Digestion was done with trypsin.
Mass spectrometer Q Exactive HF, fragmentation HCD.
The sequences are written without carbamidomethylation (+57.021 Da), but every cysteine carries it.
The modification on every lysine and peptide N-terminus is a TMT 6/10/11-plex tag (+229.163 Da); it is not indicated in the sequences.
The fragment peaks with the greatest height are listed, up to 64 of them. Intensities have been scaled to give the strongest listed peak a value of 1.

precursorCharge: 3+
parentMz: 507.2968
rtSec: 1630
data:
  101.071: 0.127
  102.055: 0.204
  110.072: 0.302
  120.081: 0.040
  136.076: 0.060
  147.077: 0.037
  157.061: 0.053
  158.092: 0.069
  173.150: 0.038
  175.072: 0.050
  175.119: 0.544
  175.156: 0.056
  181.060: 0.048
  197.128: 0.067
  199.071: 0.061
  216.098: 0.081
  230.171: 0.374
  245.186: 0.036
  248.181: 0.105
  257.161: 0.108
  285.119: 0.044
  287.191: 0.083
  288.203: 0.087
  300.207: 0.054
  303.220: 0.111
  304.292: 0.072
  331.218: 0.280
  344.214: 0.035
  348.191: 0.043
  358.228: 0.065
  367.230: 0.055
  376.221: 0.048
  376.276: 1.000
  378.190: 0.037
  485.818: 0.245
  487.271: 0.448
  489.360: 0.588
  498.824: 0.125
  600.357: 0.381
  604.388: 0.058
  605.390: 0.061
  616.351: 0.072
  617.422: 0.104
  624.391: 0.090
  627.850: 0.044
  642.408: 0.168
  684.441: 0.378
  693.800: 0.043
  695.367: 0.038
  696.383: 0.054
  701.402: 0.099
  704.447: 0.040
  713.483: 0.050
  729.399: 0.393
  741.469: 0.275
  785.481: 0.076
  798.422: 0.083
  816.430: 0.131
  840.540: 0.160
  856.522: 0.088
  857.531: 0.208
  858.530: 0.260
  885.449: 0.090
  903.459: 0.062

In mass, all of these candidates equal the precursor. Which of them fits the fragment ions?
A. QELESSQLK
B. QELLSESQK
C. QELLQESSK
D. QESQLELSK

Answer: A
Matches among the b and y ions: 11 for A, 4 for B, 4 for C and 3 for D.

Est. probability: 99%
Assigned peaks:
  101.071 imm. Q
  102.055 imm. E
  230.171 cleaved tag
  245.186 y2^2+
  344.214 y4-17^2+
  358.228 b1
  376.276 y1
  487.271 b2
  489.360 y2
  600.357 b3
  617.422 y3
  701.402 a4
  704.447 y4
  729.399 b4
  798.422 b5-18
  816.430 b5
  885.449 b6-18
  903.459 b6